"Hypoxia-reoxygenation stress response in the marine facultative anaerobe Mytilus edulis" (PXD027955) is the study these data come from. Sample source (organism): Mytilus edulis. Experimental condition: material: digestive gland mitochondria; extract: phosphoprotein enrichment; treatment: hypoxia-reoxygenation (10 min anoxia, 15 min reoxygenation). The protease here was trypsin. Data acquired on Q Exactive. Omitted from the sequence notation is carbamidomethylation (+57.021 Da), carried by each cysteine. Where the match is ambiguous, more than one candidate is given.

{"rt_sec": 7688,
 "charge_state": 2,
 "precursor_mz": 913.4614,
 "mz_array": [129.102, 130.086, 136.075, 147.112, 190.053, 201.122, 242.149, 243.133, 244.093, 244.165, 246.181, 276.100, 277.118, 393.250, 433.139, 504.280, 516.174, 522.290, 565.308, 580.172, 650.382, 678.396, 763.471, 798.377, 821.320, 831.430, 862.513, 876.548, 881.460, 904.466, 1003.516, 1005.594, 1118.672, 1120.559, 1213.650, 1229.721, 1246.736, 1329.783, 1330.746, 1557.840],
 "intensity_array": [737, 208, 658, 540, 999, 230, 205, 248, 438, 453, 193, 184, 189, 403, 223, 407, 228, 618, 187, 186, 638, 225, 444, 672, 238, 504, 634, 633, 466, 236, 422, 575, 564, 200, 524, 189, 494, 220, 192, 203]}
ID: [Acetyl]-M[Oxidation]DQM[Oxidation]QLELLKEFVK (99%)
PTMs: acetylation on the N-terminus, oxidation on M1 and oxidation on M4 | Molecular formula: C80H132N18O26S2 | Theoretical neutral mass: 1824.9002 Da | Share of listed intensity explained: 65% | Cleavages seen: 12 of 13 | Residues the ladder does not order: D2-Q3
Peak labels:
190.05	b1
129.10	y1-H2O
650.38	y5
876.55	y7
522.29	y4
1005.59	y8
1118.67	y9
147.11	y1
1246.74	y10
881.46	p-CH4SO^2
763.47	y6
244.09	internal DQ
504.28	y4-H2O
393.25	y3
243.13	internal LE
821.32	b6
516.17	b4-CH4SO
433.14	b3
130.09	y1-NH3
242.15	internal QL
246.18	y2
1229.72	y10-NH3
277.12	internal EF
580.17	b4
276.10	internal QM[Oxidation]